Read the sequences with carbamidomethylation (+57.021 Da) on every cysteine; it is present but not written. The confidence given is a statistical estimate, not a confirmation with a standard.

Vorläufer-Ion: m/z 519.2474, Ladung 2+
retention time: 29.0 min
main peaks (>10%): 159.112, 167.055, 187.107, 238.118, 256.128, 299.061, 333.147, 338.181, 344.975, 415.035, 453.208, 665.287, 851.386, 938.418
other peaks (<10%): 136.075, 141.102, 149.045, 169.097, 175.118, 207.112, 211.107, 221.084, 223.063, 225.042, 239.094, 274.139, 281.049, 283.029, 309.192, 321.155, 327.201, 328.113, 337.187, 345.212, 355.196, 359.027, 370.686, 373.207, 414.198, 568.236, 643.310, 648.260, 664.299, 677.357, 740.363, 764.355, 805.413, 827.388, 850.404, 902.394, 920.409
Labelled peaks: 175.118 y1 +R | 338.181 y2 +Y | 453.208 y3 +N(deam) | 568.236 y4 +D | 665.287 y5 +P | 333.147 y5^2 | 764.355 y6 +V | 851.386 y7 +S | 938.418 y8 +S | 187.107 b2 +VS | 274.139 b3 +S | 373.207 b4 +V | 321.155 y2-17 | 648.260 y5-17 | 920.409 y8-18 | 169.097 b2-18 | 256.128 b3-18 | 355.196 b4-18 | 159.112 a2 | 345.212 a4 | 328.113 internal-PDN(deam) | 136.075 Y immonium
Putative peptide: VSSVPDN(deam)YR 99%
Modifications: deamidation on N7; Theoretical neutral mass: 1036.4825 Da; Mass error: -2.2 ppm; Explained intensity: 67%; Bonds covered: 8 of 8; Protein match: Diphthine--ammonia ligase (DPH6, Q7L8W6); Position in protein: 251-259; Protein's organism: Homo sapiens; Neutral mass: 1036.480 Da

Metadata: Taxon: Homo sapiens. The proteins were cleaved with trypsin. MS2 fragmentation method: HCD.